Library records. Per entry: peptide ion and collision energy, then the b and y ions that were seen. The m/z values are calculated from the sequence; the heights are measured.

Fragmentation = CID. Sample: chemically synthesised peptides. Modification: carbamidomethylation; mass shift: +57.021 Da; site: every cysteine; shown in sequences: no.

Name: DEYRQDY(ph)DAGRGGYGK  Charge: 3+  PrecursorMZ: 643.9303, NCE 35
204.134 20 y2
245.077 30 b2
347.685 50 y7^2
367.198 10 y3
383.204 769 y8^2
424.219 20 y4
440.717 20 y9^2
481.241 50 y5
562.232 999 y10^2
564.241 50 b4
583.195 40 b8^2
619.746 110 y11^2
637.342 70 y6
692.300 30 b5
694.363 60 y7
725.275 60 b11^2
753.786 30 b12^2
761.825 40 y13^2
765.400 30 y8
782.297 40 b13^2
807.327 220 b6
843.357 130 y14^2
863.828 130 b14^2
880.427 20 y9
892.339 400 b15^2
1050.356 20 b7
1165.383 270 b8
1236.421 20 b9

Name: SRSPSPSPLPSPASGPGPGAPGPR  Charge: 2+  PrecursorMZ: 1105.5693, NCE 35
331.172 40 b3
426.246 240 y4
497.283 60 y5
515.257 50 b5
554.305 20 y6
559.291 40 y13^2
602.807 20 y14^2
631.330 20 b13^2
651.357 260 y7
699.342 80 b7
707.875 10 y16^2
708.379 60 y8
751.884 30 b16^2
756.402 40 y17^2
780.394 30 b17^2
796.395 30 b8
799.918 20 y18^2
805.432 240 y9
848.444 200 y19^2
857.431 30 b19^2
862.453 260 y10
891.960 110 y20^2
892.950 70 b20^2
909.479 250 b9
940.487 80 y21^2
941.476 30 b21^2
949.485 170 y11
984.003 40 y22^2
1006.532 40 b10
1018.513 30 b23^2
1020.522 50 y12
1062.053 50 y23^2
1093.564 110 b11
1117.575 350 y13
1190.616 20 b12
1204.607 70 y14
1261.654 90 b13
1301.660 999 y15
1348.686 110 b14
1405.707 160 b15
1414.744 50 y16
1511.797 370 y17
1559.781 120 b17
1598.828 30 y18
1695.881 140 y19
1713.855 50 b19
1782.913 40 y20
1784.893 370 b20
1879.966 150 y21
1881.945 80 b21
1938.967 40 b22
1966.998 80 y22

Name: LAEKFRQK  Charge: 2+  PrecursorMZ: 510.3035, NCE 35
185.128 204 b2
221.637 68 b4^2
275.171 45 y2
289.674 23 y4^2
314.171 114 b3
353.722 136 y5^2
373.221 91 b6^2
418.243 477 y6^2
431.272 272 y3
437.251 295 b7^2
442.266 91 b4
453.761 818 y7^2
578.341 999 y4
589.334 91 b5
706.436 454 y5
745.436 159 b6
835.478 272 y6
873.494 91 b7

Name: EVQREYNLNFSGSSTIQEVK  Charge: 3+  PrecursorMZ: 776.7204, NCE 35
246.181 63 y2
257.143 25 b4^2
308.687 13 y5^2
321.664 13 b5^2
357.177 126 b3
359.211 38 y6^2
375.224 126 y3
403.196 25 b6^2
446.243 25 y8^2
460.217 76 b7^2
474.753 13 y9^2
503.282 379 y4
513.278 89 b4
516.759 164 b8^2
518.269 152 y10^2
573.781 468 b9^2
591.804 303 y11^2
616.366 316 y5
642.321 89 b5
647.315 771 b10^2
648.825 164 y12^2
690.831 835 b11^2
705.367 63 y13^2
717.414 354 y6
719.341 316 b12^2
762.857 417 b13^2
804.446 455 y7
805.384 278 b6
806.374 177 b14^2
843.920 63 y15^2
856.897 164 b15^2
891.478 392 y8
908.442 76 y16^2
913.439 291 b16^2
919.427 177 b7
948.500 999 y9
977.469 392 b17^2
986.492 51 y17^2
1032.511 329 b8
1035.532 948 y10
1041.990 417 b18^2
1050.521 89 y18^2
1091.524 835 b19^2
1100.056 38 y19^2
1146.554 367 b9
1182.600 291 y11
1293.622 139 b10
1296.643 126 y12
1380.654 25 b11

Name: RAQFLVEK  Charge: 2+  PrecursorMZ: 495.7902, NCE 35
147.113 80 y1
228.146 50 b2
252.140 40 b4^2
276.155 210 y2
308.682 60 b5^2
356.204 70 b3
358.216 20 b6^2
375.224 140 y3
382.221 20 y6^2
422.737 30 b7^2
488.308 40 y4
503.272 140 b4
616.357 480 b5
635.376 30 y5
715.425 999 b6
834.472 30 y7
844.468 729 b7

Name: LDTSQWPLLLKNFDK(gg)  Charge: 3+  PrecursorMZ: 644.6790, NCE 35
229.118 170 b2
261.156 200 y1
262.129 40 y3^2
330.166 70 b3
376.183 80 y2
383.198 20 y5^2
417.198 20 b4
439.740 90 y6^2
496.282 50 y7^2
523.251 30 y3
545.257 110 b5
552.824 20 y8^2
601.351 799 y9^2
637.294 80 y4
694.390 999 y10^2
705.393 10 b12^2
731.336 80 b6
758.420 370 y11^2
765.389 170 y5
778.927 10 b13^2
801.936 500 y12^2
828.389 390 b7
836.441 160 b14^2
852.459 999 y13^2
878.473 160 y6
909.973 470 y14^2
941.473 80 b8
991.557 70 y7
1054.557 40 b9
1167.641 20 b10
1201.694 50 y9